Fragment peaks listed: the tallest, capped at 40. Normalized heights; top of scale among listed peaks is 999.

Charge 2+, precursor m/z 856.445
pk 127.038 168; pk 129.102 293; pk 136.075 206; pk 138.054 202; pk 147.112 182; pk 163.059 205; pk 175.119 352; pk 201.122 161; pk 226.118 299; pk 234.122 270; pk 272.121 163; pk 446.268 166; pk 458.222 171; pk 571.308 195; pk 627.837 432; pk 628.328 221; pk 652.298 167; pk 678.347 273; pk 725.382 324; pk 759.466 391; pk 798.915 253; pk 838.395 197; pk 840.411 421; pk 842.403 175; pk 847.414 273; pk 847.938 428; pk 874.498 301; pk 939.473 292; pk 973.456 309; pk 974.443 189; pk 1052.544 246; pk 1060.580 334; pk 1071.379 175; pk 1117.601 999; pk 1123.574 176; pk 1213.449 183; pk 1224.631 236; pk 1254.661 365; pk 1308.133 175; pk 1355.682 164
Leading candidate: DLQTHGWDTVLGTIR
Match confidence: 0.99
Modifications: none
Explained intensity: 48%
Backbone bonds with an ion: 9 of 14
Measured neutral mass: 1710.875 Da
Order taken from the database: L2-Q3, T9-L11, G12-I14
Interpreted peaks: y1 175.119 | y4 446.268 | y7 759.466 | y8 874.498 | y9 1060.580 | y10 1117.601 | y11 1254.661 | y11^2 627.837 | y12 1355.682 | y12^2 678.347 | y14^2 798.915 | b4 458.222 | b6 652.298 | b7 838.395 | a2 201.122 | parent-17^2 847.938

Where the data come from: Biological source: Homo sapiens. Method used for fragmentation: HCD.